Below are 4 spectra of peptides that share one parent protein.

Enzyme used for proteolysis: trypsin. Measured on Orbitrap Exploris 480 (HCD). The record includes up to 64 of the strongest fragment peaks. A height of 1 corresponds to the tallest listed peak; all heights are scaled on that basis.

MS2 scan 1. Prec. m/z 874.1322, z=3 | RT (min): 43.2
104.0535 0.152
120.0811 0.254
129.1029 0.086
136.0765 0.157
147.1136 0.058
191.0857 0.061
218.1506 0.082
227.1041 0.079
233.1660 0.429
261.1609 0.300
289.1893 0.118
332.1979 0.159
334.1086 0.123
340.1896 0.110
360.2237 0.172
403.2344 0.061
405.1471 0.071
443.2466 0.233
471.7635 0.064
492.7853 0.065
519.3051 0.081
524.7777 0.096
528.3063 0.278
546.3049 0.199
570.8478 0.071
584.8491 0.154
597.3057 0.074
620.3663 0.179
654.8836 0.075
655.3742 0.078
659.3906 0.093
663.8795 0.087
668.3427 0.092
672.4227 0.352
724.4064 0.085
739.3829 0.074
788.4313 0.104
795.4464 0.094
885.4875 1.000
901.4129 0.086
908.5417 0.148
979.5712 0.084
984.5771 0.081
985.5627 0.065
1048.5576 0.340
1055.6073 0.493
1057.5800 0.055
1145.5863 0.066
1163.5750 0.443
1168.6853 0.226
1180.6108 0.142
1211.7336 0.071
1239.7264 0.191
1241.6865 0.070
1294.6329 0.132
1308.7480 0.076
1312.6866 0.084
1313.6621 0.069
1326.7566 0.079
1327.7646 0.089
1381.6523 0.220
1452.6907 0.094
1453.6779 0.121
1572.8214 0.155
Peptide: LFAALRPGGTALASMDYPELWAAAK
Probability correct: 0.99
Interpreted peaks: immonium M 104.05 | immonium F 120.08 | y(1)-H2O+ 129.10 | immonium Y 136.08 | y(1)+ 147.11 | y(2)+ 218.15 | int. PE 227.10 | a(2)+ 233.17 | b(2)+ 261.16 | y(3)+ 289.19 | b(3)+ 332.20 | int. SMD 334.11 | int. PEL 340.19 | y(4)+ 360.22 | b(4)+ 403.23 | int. ASMD 405.15 | y(8)++ 443.25 | b(10)++ 492.79 | b(11)-H2O++ 519.31 | y(9)++ 524.78 | b(11)++ 528.31 | y(5)+ 546.30 | b(12)++ 584.85 | int. PELWA 597.31 | b(13)++ 620.37 | b(14)-H2O++ 654.88 | b(14)-NH3++ 655.37 | y(6)+ 659.39 | b(14)++ 663.88 | int. PELWAA 668.34 | b(6)+ 672.42 | y(7)+ 788.43 | y(8)+ 885.49 | b(10)+ 984.58 | y(9)+ 1048.56 | b(11)+ 1055.61 | y(10)+ 1163.58 | b(12)+ 1168.69 | y(23)++ 1180.61 | a(13)+ 1211.73 | b(13)+ 1239.73 | y(11)+ 1294.63 | b(14)-H2O+ 1308.75 | b(14)+ 1326.76 | b(14)+ isotope 1327.76 | y(12)+ 1381.65 | y(13)+ 1452.69 | b(16)+ 1572.82

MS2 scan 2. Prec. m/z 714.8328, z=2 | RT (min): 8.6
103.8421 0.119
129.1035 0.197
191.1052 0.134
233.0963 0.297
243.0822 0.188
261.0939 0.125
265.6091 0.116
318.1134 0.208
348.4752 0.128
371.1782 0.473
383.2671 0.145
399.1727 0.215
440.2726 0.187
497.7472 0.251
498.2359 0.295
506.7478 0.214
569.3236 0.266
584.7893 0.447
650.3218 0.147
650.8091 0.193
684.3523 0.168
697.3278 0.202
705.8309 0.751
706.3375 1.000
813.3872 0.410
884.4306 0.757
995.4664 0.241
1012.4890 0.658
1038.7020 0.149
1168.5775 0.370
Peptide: EMGVQAEDEHRK
Probability correct: 0.99
Interpreted peaks: y(1)-H2O+ 129.10 | a(2)+ 233.10 | b(2)-H2O+ 243.08 | b(2)+ 261.09 | b(3)+ 318.11 | b(4)-H2O+ 399.17 | y(3)+ 440.27 | y(8)-H2O++ 497.75 | y(8)-NH3++ 498.24 | y(8)++ 506.75 | y(4)+ 569.32 | y(10)++ 584.79 | y(11)++ 650.32 | y(5)+ 684.35 | prec-H2O++ 705.83 | prec-H2O++ isotope 706.34 | y(6)+ 813.39 | y(7)+ 884.43 | y(8)-NH3+ 995.47 | y(8)+ 1012.49 | y(10)+ 1168.58

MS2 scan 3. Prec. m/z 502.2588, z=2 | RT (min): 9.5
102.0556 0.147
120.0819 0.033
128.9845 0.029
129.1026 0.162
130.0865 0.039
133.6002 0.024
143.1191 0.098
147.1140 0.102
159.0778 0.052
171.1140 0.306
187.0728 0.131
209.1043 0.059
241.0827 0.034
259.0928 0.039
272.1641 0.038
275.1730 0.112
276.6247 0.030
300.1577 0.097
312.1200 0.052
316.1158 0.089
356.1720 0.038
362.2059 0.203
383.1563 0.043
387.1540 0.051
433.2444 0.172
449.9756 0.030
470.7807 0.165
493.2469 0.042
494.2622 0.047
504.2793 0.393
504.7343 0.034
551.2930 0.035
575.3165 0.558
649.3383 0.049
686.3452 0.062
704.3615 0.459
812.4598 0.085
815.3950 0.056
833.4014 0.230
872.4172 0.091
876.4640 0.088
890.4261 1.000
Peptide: LGEEAAASGAK
Probability correct: 0.99
Interpreted peaks: immonium E 102.06 | y(1)-H2O+ 129.10 | y(1)-NH3+ 130.09 | a(2)+ 143.12 | y(1)+ 147.11 | int. AS 159.08 | b(2)+ 171.11 | int. GE 187.07 | int. EE-H2O 241.08 | int. EE 259.09 | a(3)+ 272.16 | y(3)+ 275.17 | b(3)+ 300.16 | int. GEE 316.12 | y(4)+ 362.21 | int. GEEA 387.15 | y(5)+ 433.24 | y(6)+ 504.28 | y(7)+ 575.32 | y(8)-H2O+ 686.35 | y(8)+ 704.36 | y(9)-H2O+ 815.40 | y(9)+ 833.40 | y(10)-H2O+ 872.42 | y(10)+ 890.43

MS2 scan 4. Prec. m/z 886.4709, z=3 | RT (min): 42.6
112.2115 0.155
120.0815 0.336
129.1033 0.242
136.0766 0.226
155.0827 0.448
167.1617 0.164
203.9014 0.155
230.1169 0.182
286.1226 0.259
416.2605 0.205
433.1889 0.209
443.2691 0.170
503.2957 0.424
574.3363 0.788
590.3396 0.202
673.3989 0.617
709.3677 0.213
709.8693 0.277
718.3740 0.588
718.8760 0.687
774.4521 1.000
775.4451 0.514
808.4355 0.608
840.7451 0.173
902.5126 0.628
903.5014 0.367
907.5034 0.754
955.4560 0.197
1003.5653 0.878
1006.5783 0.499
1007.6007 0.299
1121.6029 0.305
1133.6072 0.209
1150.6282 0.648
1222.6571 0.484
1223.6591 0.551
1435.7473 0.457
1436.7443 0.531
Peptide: KGYAGLFAVVDTPGMFTQTVASAGLR
Probability correct: 0.99
Interpreted peaks: immonium F 120.08 | immonium Y 136.08 | int. PG 155.08 | int. TQ 230.12 | int. PGM 286.12 | y(4)+ 416.26 | y(5)+ 503.30 | y(6)+ 574.34 | b(6)+ 590.34 | y(7)+ 673.40 | y(14)-H2O++ 709.37 | y(14)-NH3++ 709.87 | y(14)++ 718.37 | y(14)++ isotope 718.88 | y(8)+ 774.45 | b(8)+ 808.44 | y(9)+ 902.51 | b(9)+ 907.50 | y(10)+ 1003.57 | b(10)+ 1006.58 | b(11)+ 1121.60 | y(11)-NH3+ 1133.61 | y(11)+ 1150.63 | b(12)+ 1222.66 | b(12)+ isotope 1223.66 | y(14)+ 1435.75 | y(14)+ isotope 1436.74

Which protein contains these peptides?
UDP-N-acetylmuramoyl-tripeptide--D-alanyl-D-alanine ligase (murF, A0A4V0YQL1, Solidesulfovibrio carbinolicus).

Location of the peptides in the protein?
LFAALRPGGTALASMDYPELWAAAK (210-234), EMGVQAEDEHRK (369-380), LGEEAAASGAK (381-391), KGYAGLFAVVDTPGMFTQTVASAGLR (410-435).

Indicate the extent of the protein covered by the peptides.
That is 74 of 466 residues, so 16%.